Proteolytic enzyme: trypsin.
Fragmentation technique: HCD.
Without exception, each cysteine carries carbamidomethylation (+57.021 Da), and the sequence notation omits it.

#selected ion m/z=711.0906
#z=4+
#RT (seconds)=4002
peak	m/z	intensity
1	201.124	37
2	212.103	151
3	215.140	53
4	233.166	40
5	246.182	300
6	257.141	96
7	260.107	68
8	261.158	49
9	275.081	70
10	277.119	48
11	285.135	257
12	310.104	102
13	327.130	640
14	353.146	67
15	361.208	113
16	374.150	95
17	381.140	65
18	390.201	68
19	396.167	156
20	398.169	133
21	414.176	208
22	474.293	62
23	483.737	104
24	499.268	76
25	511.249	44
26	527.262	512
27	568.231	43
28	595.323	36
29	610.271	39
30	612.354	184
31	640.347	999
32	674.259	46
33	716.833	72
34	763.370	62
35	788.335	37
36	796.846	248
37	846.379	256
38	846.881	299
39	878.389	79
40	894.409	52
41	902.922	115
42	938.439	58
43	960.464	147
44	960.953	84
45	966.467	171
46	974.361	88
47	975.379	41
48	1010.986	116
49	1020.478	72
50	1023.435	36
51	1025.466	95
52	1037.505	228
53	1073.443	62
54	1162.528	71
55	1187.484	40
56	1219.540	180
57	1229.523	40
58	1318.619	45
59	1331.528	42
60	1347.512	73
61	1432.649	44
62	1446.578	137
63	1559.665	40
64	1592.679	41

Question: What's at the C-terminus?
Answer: Lysine, i.e. K.

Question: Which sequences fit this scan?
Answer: HFELLPNDAIVCNVGHFDCEIDVK, 0.99

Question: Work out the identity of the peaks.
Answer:
640.35	b(5)
327.13	int PND
527.26	b(4)
246.18	y(2)
846.88	y(14)(2+) 13C
285.14	b(2)
846.38	y(14)(2+)
796.85	y(13)(2+)
1037.51	b(9)
414.18	b(3)
612.35	a(5)
1219.54	y(10)
966.47	b(8)
396.17	b(3)-H2O
212.10	int PN
398.17	int PNDA
902.92	y(15)(2+)
361.21	y(3)
483.74	b(8)(2+)
257.14	a(2)
1025.47	y(8)
374.15	int VCN
878.39	y(7)
499.27	a(4)
1020.48	b(9)-NH3
716.83	y(12)(2+)
1162.53	y(9)
275.08	int CN
260.11	int VC
390.20	int FEL
763.37	y(6)
474.29	y(4)
938.44	y(16)(2+)
894.41	y(15)-NH3(2+)
277.12	int FE
1318.62	y(11)
1432.65	y(12)
511.25	int PNDAI
1592.68	y(13)
610.27	y(10)(2+)
788.34	y(13)-NH3(2+)

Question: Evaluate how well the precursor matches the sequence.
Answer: A theoretical m/z of 711.0888 puts the error at +2.5 ppm.

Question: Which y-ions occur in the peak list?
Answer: y2, y3, y4, y6, y7, y8, y9, y10, y11, y12, y13, y14, y15 and y16.